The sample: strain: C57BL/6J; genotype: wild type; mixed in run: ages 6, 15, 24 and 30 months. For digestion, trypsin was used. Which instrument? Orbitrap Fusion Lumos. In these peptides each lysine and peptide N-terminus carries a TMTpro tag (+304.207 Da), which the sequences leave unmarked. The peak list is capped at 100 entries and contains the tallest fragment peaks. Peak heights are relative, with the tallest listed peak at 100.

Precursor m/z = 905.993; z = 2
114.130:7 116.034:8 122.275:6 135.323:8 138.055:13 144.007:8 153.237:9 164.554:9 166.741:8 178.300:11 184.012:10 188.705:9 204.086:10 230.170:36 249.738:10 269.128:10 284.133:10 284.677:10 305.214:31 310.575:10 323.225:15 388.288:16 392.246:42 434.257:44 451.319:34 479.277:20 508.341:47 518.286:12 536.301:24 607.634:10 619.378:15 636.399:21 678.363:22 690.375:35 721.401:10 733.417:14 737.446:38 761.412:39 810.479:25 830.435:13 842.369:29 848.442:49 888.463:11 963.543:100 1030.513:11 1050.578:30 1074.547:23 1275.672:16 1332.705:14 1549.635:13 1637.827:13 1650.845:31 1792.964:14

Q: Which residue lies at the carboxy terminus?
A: It is lysine (K).

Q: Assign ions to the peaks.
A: 451.32 y1, 508.34 y2, 636.40 y3, 737.45 y4, 963.54 y6, 1050.58 y7, 1332.71 y11, 392.25 b1, 479.28 b2, 536.30 b3, 690.38 b5, 761.41 b6, 848.44 b7, 1074.55 b9, 619.38 y3-NH3, 518.29 b3-H2O, 830.44 b7-H2O, 733.42 a6, 305.21 cleaved tag

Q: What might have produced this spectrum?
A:
- SSGPGASPETQGK	99%

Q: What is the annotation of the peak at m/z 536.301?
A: You are looking at b3 at m/z 536.301, which corresponds to the first 3 residues (SSG), charge 1+.